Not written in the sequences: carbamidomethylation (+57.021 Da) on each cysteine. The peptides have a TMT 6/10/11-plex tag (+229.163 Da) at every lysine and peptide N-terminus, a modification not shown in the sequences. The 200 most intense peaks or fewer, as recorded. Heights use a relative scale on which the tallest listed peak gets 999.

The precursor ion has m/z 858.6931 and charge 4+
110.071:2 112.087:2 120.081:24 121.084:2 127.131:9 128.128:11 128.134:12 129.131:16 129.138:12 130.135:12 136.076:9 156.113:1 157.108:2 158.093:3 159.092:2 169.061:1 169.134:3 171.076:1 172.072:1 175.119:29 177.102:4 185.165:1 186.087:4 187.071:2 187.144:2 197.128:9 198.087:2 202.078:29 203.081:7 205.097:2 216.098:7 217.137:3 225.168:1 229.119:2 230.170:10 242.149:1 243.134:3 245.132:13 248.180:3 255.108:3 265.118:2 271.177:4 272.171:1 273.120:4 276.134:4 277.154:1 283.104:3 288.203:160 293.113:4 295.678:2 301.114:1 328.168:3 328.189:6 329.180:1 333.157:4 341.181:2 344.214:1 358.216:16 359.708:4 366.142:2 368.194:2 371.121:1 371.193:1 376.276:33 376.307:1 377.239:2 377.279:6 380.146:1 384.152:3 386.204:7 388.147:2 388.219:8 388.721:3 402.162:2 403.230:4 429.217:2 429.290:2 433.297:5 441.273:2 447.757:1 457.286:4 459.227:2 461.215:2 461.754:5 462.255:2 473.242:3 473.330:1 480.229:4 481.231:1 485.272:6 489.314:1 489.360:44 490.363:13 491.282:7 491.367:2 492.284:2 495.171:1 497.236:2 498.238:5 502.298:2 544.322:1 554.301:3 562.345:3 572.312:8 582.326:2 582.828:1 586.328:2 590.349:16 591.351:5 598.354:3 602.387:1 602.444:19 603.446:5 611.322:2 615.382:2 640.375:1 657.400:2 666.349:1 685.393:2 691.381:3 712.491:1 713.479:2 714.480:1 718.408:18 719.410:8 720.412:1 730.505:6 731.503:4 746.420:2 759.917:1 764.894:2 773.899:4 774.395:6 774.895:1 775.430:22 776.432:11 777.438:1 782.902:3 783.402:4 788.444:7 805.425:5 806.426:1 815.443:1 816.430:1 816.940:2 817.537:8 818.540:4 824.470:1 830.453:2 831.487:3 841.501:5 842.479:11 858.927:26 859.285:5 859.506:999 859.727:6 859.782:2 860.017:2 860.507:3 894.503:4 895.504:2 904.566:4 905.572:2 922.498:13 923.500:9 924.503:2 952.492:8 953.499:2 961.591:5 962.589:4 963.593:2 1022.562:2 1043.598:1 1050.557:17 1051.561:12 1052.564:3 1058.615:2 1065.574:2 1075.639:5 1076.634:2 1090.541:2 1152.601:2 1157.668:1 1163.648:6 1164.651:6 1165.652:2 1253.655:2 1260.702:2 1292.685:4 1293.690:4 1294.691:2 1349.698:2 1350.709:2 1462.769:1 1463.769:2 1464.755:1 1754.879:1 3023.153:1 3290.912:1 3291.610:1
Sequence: NFVQGFQIEGNTIYESDGQNGSSQILK, probability 0.99
PTMs: only the fixed ones
Formula: C145[13C]8H237N37[15N]2O50
Calculated mass: 3430.7411 Da
Share of listed intensity explained: 24%
Bond coverage: 21 of 26
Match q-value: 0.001
Peaks accounted for: y1 376.276, y2 489.360, y3 602.444, y4 730.505, y5 817.537, y6 904.566, y7 961.591, y8 1075.639, y10 1260.702, y12 1462.769, y14 1754.879, b1 344.214, b2 491.282, b3 590.349, b4 718.408, b5 775.430, b6 922.498, b7 1050.557, b8 1163.648, b9 1292.685, b10 1349.698, y4-H2O 712.491, y4-NH3 713.479, y8-NH3 1058.615, a6 894.503, a7 1022.562, int. GNT-H2O 255.108, int. GNT 273.120, int. EGN-H2O 283.104, int. EGN 301.114, int. NTI 329.180, int. QGF 333.157, int. QIE 371.193, int. YES 380.146, int. GNTI 386.204, int. SDGQ 388.147, int. EGNT 402.162, int. QGFQ 461.215, int. YESD 495.171, immonium F 120.081, immonium Y 136.076, tag ion 230.170, reporter ion 127.131, reporter ion 128.128, reporter ion 128.134, reporter ion 129.131, reporter ion 129.138, reporter ion 130.135, immonium F isotope 121.084, y1 isotope 377.279, y2 isotope 490.363, y2 2nd isotope 491.367, b2 isotope 492.284, b3 isotope 591.351, y3 isotope 603.446, y4-NH3 isotope 714.480, b4 isotope 719.410, b4 2nd isotope 720.412, y4 isotope 731.503, b5 isotope 776.432, b5 2nd isotope 777.438, y5 isotope 818.540, a6 isotope 895.504, y6 isotope 905.572, b6 isotope 923.500, b6 2nd isotope 924.503, y7 isotope 962.589, y7 2nd isotope 963.593, b7 isotope 1051.561, b7 2nd isotope 1052.564, y8 isotope 1076.634, b8 isotope 1164.651, b8 2nd isotope 1165.652, b9 isotope 1293.690, b9 2nd isotope 1294.691, b10 isotope 1350.709, y12 isotope 1463.769

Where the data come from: The sample was sourced from Chryseobacterium sp. P567. Sample conditions: strain: WX1; material: cells; time: 24 h; medium: doxycycline degradation medium. Proteolysis: trypsin. Instrument: Orbitrap Exploris 480, HCD.